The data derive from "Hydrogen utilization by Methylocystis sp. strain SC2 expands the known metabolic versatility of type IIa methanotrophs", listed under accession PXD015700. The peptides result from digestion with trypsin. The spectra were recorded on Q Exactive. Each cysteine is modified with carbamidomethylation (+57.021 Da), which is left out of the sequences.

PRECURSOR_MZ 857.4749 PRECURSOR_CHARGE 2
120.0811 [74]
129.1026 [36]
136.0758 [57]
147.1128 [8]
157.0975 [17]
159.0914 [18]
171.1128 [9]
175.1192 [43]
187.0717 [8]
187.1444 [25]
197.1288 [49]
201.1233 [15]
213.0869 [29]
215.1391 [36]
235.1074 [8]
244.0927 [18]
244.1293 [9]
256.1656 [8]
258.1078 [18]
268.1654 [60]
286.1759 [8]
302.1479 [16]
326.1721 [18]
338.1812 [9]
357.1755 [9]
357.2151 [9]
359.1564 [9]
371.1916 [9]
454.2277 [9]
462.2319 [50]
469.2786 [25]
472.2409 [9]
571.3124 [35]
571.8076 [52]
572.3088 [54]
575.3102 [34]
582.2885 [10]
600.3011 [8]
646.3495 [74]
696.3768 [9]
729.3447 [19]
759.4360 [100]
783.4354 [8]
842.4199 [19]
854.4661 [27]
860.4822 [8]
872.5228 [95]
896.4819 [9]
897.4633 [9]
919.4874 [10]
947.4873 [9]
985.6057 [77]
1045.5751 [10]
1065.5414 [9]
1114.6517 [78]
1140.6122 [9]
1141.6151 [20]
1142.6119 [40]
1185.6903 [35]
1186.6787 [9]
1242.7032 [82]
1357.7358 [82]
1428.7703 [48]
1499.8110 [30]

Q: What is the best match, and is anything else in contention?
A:
  LTAADGAELILALSAER | high

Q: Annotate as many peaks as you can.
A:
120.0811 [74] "?"
129.1026 [36] "?"
136.0758 [57] "?"
147.1128 [8] "?"
157.0975 [17] "?"
159.0914 [18] "?"
171.1128 [9] "?"
175.1192 [43] "y1"
187.0717 [8] "internal-AD"
187.1444 [25] "a2"
197.1288 [49] "b2-H2O"
201.1233 [15] "internal-LS"
213.0869 [29] "?"
215.1391 [36] "b2"
235.1074 [8] "?"
244.0927 [18] "internal-ADG"
244.1293 [9] "internal-TAA"
256.1656 [8] "?"
258.1078 [18] "internal-AAD"
268.1654 [60] "b3-H2O"
286.1759 [8] "b3"
302.1479 [16] "?"
326.1721 [18] "?"
338.1812 [9] "?"
357.1755 [9] "?"
357.2151 [9] "b4"
359.1564 [9] "internal-TAAD"
371.1916 [9] "internal-GAEL"
454.2277 [9] "b5-H2O"
462.2319 [50] "y4"
469.2786 [25] "?"
472.2409 [9] "b5"
571.3124 [35] "?"
571.8076 [52] "?"
572.3088 [54] "a7"
575.3102 [34] "y5"
582.2885 [10] "b7-H2O"
600.3011 [8] "b7"
646.3495 [74] "y6"
696.3768 [9] "?"
729.3447 [19] "b8"
759.4360 [100] "y7"
783.4354 [8] "?"
842.4199 [19] "b9"
854.4661 [27] "?"
860.4822 [8] "?"
872.5228 [95] "y8"
896.4819 [9] "?"
897.4633 [9] "?"
919.4874 [10] "?"
947.4873 [9] "?"
985.6057 [77] "y9"
1045.5751 [10] "?"
1065.5414 [9] "?"
1114.6517 [78] "y10"
1140.6122 [9] "?"
1141.6151 [20] "?"
1142.6119 [40] "?"
1185.6903 [35] "y11"
1186.6787 [9] "?"
1242.7032 [82] "y12"
1357.7358 [82] "y13"
1428.7703 [48] "y14"
1499.8110 [30] "y15"

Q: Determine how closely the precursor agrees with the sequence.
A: That is an error of +2.6 ppm, since the calculated m/z is 857.4727.

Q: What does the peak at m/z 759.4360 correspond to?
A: The ion at m/z 759.4360 is y7, corresponding to the last 7 residues (LALSAER), charge 1+.

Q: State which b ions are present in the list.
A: b2, b3, b4, b5, b7, b8 and b9.

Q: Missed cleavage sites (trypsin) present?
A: Zero.